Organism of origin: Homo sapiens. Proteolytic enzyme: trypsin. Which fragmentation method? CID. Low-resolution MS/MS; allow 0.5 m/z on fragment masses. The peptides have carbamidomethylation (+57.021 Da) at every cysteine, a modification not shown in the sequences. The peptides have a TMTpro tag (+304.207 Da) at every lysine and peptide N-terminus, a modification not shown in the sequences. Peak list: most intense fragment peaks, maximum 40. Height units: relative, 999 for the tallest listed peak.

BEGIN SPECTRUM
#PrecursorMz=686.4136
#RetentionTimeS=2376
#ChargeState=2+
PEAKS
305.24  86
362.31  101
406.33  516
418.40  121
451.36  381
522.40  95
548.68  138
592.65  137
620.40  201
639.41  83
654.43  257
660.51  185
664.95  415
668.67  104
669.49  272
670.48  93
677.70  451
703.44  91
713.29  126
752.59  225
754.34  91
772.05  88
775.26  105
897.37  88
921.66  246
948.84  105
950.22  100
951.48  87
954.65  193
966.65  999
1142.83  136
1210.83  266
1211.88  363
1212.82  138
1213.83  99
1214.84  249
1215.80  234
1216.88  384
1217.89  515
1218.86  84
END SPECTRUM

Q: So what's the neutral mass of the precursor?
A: Using (m/z − 1.00728) × 2, the mass is 1370.813 Da.

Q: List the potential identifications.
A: {"TPAEFAK": 0.95}

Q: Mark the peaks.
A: 406.33: b1, 451.36: y1, 522.40: y2, 669.49: y3, 670.48: y3 M+1, 677.70: prec-18(2+), 703.44: b4, 921.66: b6, 966.65: y6

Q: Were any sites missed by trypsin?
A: No, none.

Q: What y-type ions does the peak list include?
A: y1, y2, y3 and y6.

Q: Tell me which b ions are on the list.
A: b1, b4 and b6.

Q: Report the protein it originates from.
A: DNA-directed RNA polymerase III subunit RPC2 (POLR3B, Q9NW08), residues 151 to 157.